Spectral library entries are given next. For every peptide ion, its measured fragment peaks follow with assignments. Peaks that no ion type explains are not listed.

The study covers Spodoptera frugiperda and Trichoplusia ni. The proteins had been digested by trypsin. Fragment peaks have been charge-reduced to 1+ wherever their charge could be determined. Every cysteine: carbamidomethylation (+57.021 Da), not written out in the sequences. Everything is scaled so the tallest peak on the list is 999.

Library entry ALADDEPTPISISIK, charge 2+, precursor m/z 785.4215
129.103	236	y1-H2O
130.087	149	y1-NH3
147.113	314	y1
157.134	999	a2
185.129	839	b2
256.165	147	b3
280.166	95	int. PIS-H2O
298.176	127	int. PIS
302.098	276	int. ADD
347.229	249	y3
409.246	105	int. PTPI
431.140	137	int. ADDE
460.314	80	y4
547.346	285	y5
757.482	603	y7
955.583	798	y9
1199.646	118	y11
1314.677	101	y12
1385.722	106	y13
Confidence: 99%

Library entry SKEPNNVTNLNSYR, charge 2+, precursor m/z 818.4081
136.076	20	imm. Y
158.092	14	y1-NH3
175.119	101	y1
184.108	20	int. PN-CO
198.124	53	b2-H2O
199.108	31	b2-NH3
212.103	119	int. PN
216.134	292	b2
229.094	32	int. NN
326.146	115	int. PNN
327.167	160	b3-H2O
338.182	37	y2
345.177	330	b3
408.185	42	y3-NH3
425.215	113	y3
522.232	30	y4-NH3
539.257	123	y4
652.341	63	y5
749.357	41	y6-NH3
766.384	147	y6
809.901	16	precursor-NH3²⁺
850.405	36	y7-NH3
867.431	549	y7
966.500	182	y8
1063.521	28	y9-NH3
1080.543	181	y9
1177.561	34	y10-NH3
1194.585	134	y10
1274.613	147	y11-NH3
1291.639	999	y11
1402.679	47	y12-H2O
1420.682	123	y12
Confidence: 99%

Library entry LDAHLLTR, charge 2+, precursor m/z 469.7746
110.072	635	imm. H
112.087	32	imm. R-NH3
158.092	92	y1-NH3
175.119	435	y1
181.108	116	int. AH-CO
197.128	35	int. LT-H2O
199.180	320	int. LL-CO
201.123	151	a2
209.103	305	int. AH
215.139	31	int. LT
223.155	85	int. HL-CO
227.175	58	int. LL
229.118	254	b2
251.150	126	int. HL
259.140	108	y2-NH3
276.167	136	y2
322.187	98	int. AHL
324.129	123	int. DAH
372.223	30	y3-NH3
389.250	464	y3
409.220	122	a4
437.214	127	b4
502.334	895	y4
550.299	61	b5
639.393	999	y5
710.431	365	y6
808.434	34	y7-NH3
825.458	436	y7
Confidence: 99%

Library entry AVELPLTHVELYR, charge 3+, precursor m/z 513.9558
110.071	232	imm. H
136.076	125	imm. Y
143.118	999	a2
171.113	420	b2
175.119	240	y1
183.149	272	int. LP-CO
197.128	92	int. LT-H2O
201.123	80	int. VE-CO
211.144	148	int. LP
215.139	253	int. LT
229.118	62	int. VE
239.114	84	int. TH
243.133	57	int. EL
294.182	52	int. PLT-H2O
300.155	88	b3
312.192	74	int. PLT
338.182	72	y2
425.275	46	int. LPLT
451.268	70	y3
580.308	205	y4
679.376	294	y5
816.436	500	y6
917.483	570	y7
1030.569	204	y8
1109.612	107	y9-H2O
1127.620	606	y9
Confidence: 99%

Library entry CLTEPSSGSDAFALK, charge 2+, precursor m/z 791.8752
120.081	76	imm. F
129.102	71	y1-H2O
130.086	41	y1-NH3
133.043	179	a1
147.113	87	y1
185.092	49	int. PS
197.129	32	int. LT-H2O
203.103	33	int. TE-CO
213.087	33	int. TE-H2O
215.139	76	int. LT
231.097	77	int. TE
246.127	999	a2
260.197	63	y2
274.122	440	b2
290.149	32	int. AFA
331.234	76	y3
357.158	382	b3-H2O
375.169	343	b3
478.302	84	y4
486.202	70	b4-H2O
504.213	30	b4
531.204	82	int. PSSGSD
549.339	117	y5
664.368	28	y6
808.420	65	y8
895.453	81	y9
982.485	83	y10
1061.526	46	y11-H2O
1079.536	644	y11
1190.569	40	y12-H2O
1208.574	44	y12
1309.627	102	y13
Confidence: 99%